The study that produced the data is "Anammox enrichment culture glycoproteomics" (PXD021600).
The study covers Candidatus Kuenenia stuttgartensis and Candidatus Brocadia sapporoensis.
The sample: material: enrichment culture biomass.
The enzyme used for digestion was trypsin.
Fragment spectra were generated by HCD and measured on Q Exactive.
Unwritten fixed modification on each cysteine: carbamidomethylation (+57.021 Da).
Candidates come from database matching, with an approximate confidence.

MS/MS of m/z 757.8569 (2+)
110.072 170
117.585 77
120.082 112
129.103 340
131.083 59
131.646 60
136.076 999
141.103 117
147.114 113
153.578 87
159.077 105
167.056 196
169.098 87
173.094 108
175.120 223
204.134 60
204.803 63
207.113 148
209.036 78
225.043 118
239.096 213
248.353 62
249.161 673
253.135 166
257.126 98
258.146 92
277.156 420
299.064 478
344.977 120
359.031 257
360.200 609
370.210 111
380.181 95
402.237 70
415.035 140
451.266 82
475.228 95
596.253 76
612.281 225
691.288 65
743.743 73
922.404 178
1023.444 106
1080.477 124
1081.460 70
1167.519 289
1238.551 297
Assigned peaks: 175.120: y(1) +R; 360.200: y(4) +GGA; 475.228: y(5) +D; 612.281: y(6) +H; 380.181: y(7)++ +F; 922.404: y(8) +Y; 1023.444: y(9) +T; 1080.477: y(10) +G; 1167.519: y(11) +S; 1238.551: y(12) +A; 277.156: b(2) +IY; 249.161: a(2); 131.083: int(AS-CO); 159.077: int(AS); 110.072: imm(H); 120.082: imm(F); 136.076: imm(Y)
Peptide call: IYASGTYFHDGGAR - 99%
PTMs: none | Elemental formula: C68H95N19O21 | Monoisotopic mass: 1513.6950 Da | Mass error: +2.8 ppm | Bond coverage: 10 of 13 | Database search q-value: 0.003 | Neutral mass: 1513.699 Da | Stretches of unproven order: I1-Y2, G11-A13